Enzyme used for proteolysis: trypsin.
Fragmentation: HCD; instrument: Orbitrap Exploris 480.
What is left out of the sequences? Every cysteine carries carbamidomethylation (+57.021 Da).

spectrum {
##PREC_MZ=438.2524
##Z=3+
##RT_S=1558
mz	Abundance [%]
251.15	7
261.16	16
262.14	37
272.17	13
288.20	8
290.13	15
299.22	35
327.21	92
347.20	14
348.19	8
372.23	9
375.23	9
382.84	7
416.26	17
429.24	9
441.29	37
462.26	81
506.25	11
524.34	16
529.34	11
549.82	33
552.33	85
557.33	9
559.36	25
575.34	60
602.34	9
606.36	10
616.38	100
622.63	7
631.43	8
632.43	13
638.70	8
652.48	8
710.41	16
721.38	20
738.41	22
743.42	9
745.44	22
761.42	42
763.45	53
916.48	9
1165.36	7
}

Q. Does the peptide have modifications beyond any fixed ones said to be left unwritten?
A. No, none.

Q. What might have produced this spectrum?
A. RGIPQWISLDK
Certainty: confident, 99%

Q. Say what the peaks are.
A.
ion	m/z
y2	262.14
a3	299.22
b3	327.21
y3	375.23
y4	462.26
b5	552.33
y5-H2O	557.33
y5	575.34
a6	710.41
b6-NH3	721.38
b6	738.41
y6	761.42